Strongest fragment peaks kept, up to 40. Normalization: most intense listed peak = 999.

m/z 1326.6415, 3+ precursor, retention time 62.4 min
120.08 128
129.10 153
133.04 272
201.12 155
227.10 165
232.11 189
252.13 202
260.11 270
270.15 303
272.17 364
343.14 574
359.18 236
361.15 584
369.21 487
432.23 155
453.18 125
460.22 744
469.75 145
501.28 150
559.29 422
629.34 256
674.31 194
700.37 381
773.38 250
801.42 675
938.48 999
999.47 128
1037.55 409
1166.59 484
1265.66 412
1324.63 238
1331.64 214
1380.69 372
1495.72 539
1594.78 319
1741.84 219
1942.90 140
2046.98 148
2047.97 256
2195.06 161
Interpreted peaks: 272.17 (y2); 501.28 (y4); 629.34 (y5); 700.37 (y6); 801.42 (y7); 938.48 (y8); 469.75 (y8^2); 1037.55 (y9); 1166.59 (y10); 1265.66 (y11); 1380.69 (y12); 1495.72 (y13); 1594.78 (y14); 1741.84 (y15); 201.12 (b2); 361.15 (b3); 460.22 (b4); 559.29 (b5); 773.38 (b7); 1331.64 (b12); 1942.90 (y16-17); 343.14 (b3-18); 432.23 (a4); 227.10 (internal-PE); 232.11 (internal-C(+57.02)V-28); 260.11 (internal-C(+57.02)V); 359.18 (internal-C(+57.02)VV); 453.18 (internal-FSW(+31.99)); 120.08 (imm F); 133.04 (imm C(cam))
Leading candidate: VTC(+57.02)VVVDISKDDPEVQFSW(+31.99)FVDDVEVHTAQTQPR [85%]
Modifications: carbamidomethylation on C3 and dioxidation on W19
Formula: C174H265N45O60S
Precursor error: +6.0 ppm
Bonds covered: 19 of 33

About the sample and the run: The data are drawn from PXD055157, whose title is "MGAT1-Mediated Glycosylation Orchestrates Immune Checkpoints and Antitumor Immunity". Sampled organism(s): Homo sapiens. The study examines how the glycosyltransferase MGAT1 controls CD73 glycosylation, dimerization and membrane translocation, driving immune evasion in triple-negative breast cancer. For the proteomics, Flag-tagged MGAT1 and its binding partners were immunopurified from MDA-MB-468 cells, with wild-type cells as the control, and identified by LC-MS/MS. Experimental condition: strain: MDA-MB-468; material: cell lysate; extract: anti-Flag immunopurification, on-bead digest. The protease used was trypsin. Mass spectrometer Q Exactive Plus, fragmentation HCD.